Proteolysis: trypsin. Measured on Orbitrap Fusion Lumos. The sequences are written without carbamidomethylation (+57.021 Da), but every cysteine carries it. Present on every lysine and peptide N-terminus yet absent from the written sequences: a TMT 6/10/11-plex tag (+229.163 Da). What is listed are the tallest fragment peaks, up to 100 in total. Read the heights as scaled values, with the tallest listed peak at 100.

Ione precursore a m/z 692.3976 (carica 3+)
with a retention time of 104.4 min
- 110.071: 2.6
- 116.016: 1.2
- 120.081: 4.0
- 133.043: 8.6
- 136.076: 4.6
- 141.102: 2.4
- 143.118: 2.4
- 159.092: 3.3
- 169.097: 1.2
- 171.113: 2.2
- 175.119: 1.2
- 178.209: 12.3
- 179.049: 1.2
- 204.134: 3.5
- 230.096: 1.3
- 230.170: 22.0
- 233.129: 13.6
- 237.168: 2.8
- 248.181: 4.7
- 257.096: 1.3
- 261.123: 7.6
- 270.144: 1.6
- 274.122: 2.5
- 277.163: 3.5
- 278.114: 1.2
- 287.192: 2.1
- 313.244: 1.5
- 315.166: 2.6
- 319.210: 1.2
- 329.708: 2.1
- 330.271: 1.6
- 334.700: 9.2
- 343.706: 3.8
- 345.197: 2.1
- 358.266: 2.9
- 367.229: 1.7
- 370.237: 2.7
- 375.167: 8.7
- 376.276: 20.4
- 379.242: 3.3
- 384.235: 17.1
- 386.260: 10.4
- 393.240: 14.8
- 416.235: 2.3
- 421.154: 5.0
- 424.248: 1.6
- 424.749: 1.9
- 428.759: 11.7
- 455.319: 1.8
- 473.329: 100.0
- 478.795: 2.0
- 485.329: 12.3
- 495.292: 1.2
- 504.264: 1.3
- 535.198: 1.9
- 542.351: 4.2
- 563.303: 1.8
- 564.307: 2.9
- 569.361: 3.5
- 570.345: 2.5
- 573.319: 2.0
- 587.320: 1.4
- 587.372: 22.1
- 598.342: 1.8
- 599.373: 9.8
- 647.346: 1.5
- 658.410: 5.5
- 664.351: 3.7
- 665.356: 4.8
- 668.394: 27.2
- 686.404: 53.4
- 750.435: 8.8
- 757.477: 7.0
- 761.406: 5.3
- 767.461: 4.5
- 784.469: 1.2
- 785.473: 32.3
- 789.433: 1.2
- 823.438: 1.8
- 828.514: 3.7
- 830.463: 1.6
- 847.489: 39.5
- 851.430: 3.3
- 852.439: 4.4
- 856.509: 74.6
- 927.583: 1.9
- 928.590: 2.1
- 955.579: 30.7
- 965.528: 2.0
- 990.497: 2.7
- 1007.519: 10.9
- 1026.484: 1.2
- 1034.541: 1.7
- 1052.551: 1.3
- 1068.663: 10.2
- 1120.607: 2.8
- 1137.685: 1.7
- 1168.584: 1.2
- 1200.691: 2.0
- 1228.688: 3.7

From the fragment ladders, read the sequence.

A neutral mass of 2074.171 Da follows from the precursor at m/z 692.3976 with charge 3+.

y series, read from the C-terminus, starting from water plus a proton (19.018):
y1 376.276: +357.258 = K(+229.16)
y2 473.329: +97.053 = P
y3 587.372: +114.043 = N
y4 750.435: +163.063 = Y
y5 847.489: +97.054 = P
y6 1007.519: +160.030 = C(+57.02)
y7 1120.607: +113.088 = L/I
From the end of the y ladder to the whole peptide (MH+): 954.57 = unidentified residues

Starting from a proton (1.007), the b series reads from the N-terminus:
b1 287.192: +286.185 = G with the terminal +229.16
b2 386.260: +99.068 = V
b3 485.329: +99.069 = V
b4 542.351: +57.022 = G
b5 599.373: +57.022 = G
b6 686.404: +87.031 = S
b7 785.473: +99.069 = V
b8 856.509: +71.036 = A
b9 955.579: +99.070 = V
b10 1068.663: +113.084 = L/I
b11 1228.688: +160.025 = C(+57.02)

Calculated mass 2074.165 Da; matched peptide GVVGGSVAVLCPYNPK. The masses do not tell L from I, so that choice is not read from the ladders.

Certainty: 99%
Identified fragments:
473.329,y2
856.509,b8
686.404,b6
847.489,y5
785.473,b7
955.579,b9
668.394,b6-H2O
587.372,y3
230.170,cleaved tag
376.276,y1
233.129,int. PY-CO
485.329,b3
1007.519,y6
386.260,b2
1068.663,b10
599.373,b5
750.435,y4
375.167,int. PYN
133.043,imm C(cam)
261.123,int. PY
757.477,a7
658.410,a6
421.154,int. CPY
136.076,imm Y
767.461,b7-H2O
542.351,b4
828.514,a8
1228.688,b11
569.361,y3-H2O
358.266,a2
1120.607,y7
237.168,y2++
990.497,y6-NH3
315.166,int. GSVA
570.345,y3-NH3
274.122,int. LC
143.118,int. VA-CO
171.113,int. VA
928.590,a9 isotope
287.192,b1
1200.691,a11
927.583,a9
535.198,int. CPYN
455.319,y2-H2O
424.248,y5++
830.463,y5-NH3
504.264,y6++
278.114,int. YN